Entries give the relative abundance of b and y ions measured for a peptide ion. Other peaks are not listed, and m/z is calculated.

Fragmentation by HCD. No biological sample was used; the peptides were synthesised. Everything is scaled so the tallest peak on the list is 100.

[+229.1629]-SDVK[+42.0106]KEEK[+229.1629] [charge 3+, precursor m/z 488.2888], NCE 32
<pre>
#1 (376.276 68%) "y1+"
#2 (381.732 29%) "y4++"
#3 (415.253 4%) "b5++"
#4 (432.229 37%) "b2+"
#5 (466.784 7%) "y5++"
#6 (479.774 47%) "b6++"
#7 (505.318 75%) "y2+"
#8 (531.298 25%) "b3+"
#9 (544.295 11%) "b7++"
#10 (634.361 100%) "y3+"
#11 (701.403 72%) "b4+"
#12 (762.456 27%) "y4+"
#13 (829.498 5%) "b5+"
</pre>

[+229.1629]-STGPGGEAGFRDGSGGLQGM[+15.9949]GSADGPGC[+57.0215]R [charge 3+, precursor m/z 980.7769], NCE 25
<pre>
#1 (546.245 68%) "y5+"
#2 (681.336 27%) "b12++"
#3 (815.410 5%) "b7+"
#4 (1063.461 7%) "y22++"
#5 (1198.043 100%) "b24++"
#6 (1579.659 5%) "y17+"
</pre>

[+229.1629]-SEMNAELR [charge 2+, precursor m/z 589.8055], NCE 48
<pre>
#1 (175.119 100%) "y1+"
#2 (288.203 72%) "y2+"
#3 (317.202 20%) "b1+"
#4 (417.246 4%) "y3+"
#5 (446.245 65%) "b2+"
#6 (488.283 5%) "y4+"
#7 (577.285 40%) "b3+"
#8 (602.326 3%) "y5+"
#9 (691.328 78%) "b4+"
#10 (733.366 11%) "y6+"
#11 (762.365 24%) "b5+"
#12 (862.409 2%) "y7+"
#13 (891.408 10%) "b6+"
</pre>